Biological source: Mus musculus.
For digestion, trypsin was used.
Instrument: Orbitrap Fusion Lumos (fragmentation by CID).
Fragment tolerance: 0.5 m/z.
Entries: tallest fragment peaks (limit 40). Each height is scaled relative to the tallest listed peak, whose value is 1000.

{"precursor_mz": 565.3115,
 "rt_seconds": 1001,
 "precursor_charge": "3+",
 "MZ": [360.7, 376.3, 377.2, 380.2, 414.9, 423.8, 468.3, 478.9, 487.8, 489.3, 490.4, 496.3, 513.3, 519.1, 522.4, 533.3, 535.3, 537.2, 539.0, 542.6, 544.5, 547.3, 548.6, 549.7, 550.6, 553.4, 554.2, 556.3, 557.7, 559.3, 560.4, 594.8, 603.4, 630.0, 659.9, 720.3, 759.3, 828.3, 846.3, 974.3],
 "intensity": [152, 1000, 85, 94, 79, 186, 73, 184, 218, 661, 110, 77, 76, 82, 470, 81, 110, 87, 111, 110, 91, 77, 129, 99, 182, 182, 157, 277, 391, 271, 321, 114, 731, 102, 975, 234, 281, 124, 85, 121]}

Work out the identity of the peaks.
{"y1 +K[+229.1629]": 376.3, "y2 +L": 489.3, "y3 +A": 560.4, "y4 +C[+57.0215]": 720.3, "y4^2+": 360.7, "y6^2+ +SQ": 468.3, "y7^2+ +E": 533.3, "b5": 759.3, "b5^2+": 380.2, "b6 +S": 846.3, "b6^2+": 423.8, "b7 +Q": 974.3, "b7^2+": 487.8, "b9^2+ +C[+57.0215]A": 603.4, "b10^2+ +L": 659.9, "b6-18^2+": 414.9, "b7-18^2+": 478.9, "y1 iso1": 377.2, "y2 iso1": 490.4}

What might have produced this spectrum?
[+229.1629]-LSEAESQC[+57.0215]ALK[+229.1629] 0.99

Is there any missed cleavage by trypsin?
No site was missed.